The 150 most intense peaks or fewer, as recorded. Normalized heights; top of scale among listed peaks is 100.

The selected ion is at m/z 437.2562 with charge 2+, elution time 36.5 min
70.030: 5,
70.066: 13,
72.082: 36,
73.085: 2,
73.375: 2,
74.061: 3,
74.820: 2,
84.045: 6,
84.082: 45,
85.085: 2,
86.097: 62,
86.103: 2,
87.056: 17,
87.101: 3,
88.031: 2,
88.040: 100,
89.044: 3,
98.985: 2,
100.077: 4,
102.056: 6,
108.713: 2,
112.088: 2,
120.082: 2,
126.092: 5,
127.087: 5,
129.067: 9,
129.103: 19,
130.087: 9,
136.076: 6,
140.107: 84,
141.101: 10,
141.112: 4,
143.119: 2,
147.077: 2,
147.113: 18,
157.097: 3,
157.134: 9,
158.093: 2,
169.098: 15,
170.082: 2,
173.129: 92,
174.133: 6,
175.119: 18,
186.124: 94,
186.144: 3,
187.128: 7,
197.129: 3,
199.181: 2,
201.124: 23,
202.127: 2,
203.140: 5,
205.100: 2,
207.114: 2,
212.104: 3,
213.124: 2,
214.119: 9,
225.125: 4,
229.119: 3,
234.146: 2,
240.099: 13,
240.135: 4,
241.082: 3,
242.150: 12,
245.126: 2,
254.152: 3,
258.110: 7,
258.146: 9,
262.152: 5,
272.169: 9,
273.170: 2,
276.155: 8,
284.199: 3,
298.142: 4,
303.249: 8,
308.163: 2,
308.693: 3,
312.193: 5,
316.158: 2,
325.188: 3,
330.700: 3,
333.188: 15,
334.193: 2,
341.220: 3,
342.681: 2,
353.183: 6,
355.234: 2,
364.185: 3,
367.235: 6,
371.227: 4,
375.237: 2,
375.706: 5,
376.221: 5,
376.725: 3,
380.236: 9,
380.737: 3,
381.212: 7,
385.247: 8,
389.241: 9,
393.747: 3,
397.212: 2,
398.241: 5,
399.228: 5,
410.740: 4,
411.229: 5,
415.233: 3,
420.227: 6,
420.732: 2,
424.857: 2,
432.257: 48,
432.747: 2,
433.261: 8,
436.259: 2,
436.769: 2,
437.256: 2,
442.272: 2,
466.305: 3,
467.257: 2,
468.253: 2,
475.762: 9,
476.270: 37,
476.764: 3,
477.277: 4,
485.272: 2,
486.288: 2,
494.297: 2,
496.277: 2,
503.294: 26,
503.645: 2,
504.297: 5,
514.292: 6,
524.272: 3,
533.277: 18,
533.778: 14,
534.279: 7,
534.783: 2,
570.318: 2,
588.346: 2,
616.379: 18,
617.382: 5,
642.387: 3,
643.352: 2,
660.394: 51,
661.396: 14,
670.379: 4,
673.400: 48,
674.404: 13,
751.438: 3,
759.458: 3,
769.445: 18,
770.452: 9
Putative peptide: NVK[Propionyl]SLEK, 90%
Chemical formula: C38H68N10O13; Theoretical neutral mass: 872.4967 Da; Mass error: +1.3 ppm; Bond coverage: 6 of 6; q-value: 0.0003; Source protein: Small ribosomal subunit protein uS10 (RPS20, P60866); Location: 28-34; Precursor neutral mass: 872.498 Da
Fragment ions:
m/z 72.082: imm(V)
m/z 73.085: imm(V) iso1
m/z 84.045: imm(E-H2O)
m/z 84.082: imm(K-NH3)
m/z 85.085: imm(K-NH3) iso1
m/z 86.097: imm(L/I)
m/z 87.056: a1
m/z 87.101: imm(L/I) iso1
m/z 102.056: imm(E)
m/z 129.103: y1-H2O
m/z 130.087: y1-NH3
m/z 147.113: y1
m/z 186.124: a2
m/z 187.128: a2 iso1
m/z 214.119: b2
m/z 258.146: y2-H2O
m/z 276.155: y2
m/z 330.700: y5²⁺
m/z 367.235: K[Propionyl]SL-H2O internal
m/z 371.227: y3-H2O
m/z 380.236: y6²⁺
m/z 380.737: y6²⁺ iso1
m/z 381.212: b3-NH3
m/z 385.247: K[Propionyl]SL internal
m/z 389.241: y3
m/z 398.241: b3
m/z 437.256: prec²⁺
m/z 467.257: b4-H2O
m/z 476.270: y4
m/z 477.277: y4 iso1
m/z 485.272: b4
m/z 514.292: K[Propionyl]SLE internal
m/z 642.387: y5-H2O
m/z 660.394: y5
m/z 661.396: y5 iso1
m/z 759.458: y6

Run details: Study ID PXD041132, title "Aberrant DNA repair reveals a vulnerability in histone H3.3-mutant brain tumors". The material is from Homo sapiens. The study asks how pediatric glioma histone H3.3 mutations (K27M, G34R, G34V) affect histone modifications alongside aberrant DNA repair. U2OS cells expressing SNAP-tagged wild-type or mutant H3.3 were extracted, and histone bands were profiled for post-translational modifications by label-free LC-MS/MS, with solvent blanks included. enzyme=trypsin. Peptides were fragmented with HCD and the spectra were recorded on Q Exactive HF.